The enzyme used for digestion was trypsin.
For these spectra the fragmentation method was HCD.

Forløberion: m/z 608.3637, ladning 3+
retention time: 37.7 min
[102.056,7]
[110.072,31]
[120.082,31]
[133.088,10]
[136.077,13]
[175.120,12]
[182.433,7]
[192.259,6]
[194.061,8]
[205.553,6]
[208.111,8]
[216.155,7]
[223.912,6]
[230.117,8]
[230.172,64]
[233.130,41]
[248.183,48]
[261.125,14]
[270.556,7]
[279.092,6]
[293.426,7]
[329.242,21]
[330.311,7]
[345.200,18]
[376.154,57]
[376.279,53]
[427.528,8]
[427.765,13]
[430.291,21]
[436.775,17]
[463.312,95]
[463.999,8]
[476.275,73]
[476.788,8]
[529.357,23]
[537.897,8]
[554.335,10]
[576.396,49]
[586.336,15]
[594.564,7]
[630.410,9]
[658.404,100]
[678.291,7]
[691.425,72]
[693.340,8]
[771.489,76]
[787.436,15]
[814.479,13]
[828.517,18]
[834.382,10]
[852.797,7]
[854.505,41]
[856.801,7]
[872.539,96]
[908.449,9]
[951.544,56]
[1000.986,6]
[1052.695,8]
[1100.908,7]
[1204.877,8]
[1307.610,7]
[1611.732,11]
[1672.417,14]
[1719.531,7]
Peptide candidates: {"(tmt)-VTVELTPYDLSK(tmt)": "high"}
PTMs: a TMT 6/10/11-plex tag on the N-terminus and a TMT 6/10/11-plex tag on K12 | Formula: C78[13C]8H141N15[15N]2O25 | Precursor error: +10.9 ppm | Precursor neutral mass: 1822.069 Da | Residues the ladder does not order: P7-Y8
Fragment assignments: immonium E 102.056, immonium Y 136.077, intact tag 230.172, int(PY-CO) 233.130, int(PY) 261.125, b1 329.242, int(PYD) 376.154, y1 376.279, b2 430.291, y2 463.312, y6^2+ 476.275, b3 529.357, y3 576.396, a4 630.410, b4 658.404, y4 691.425, b5 771.489, b6 872.539, y6 951.544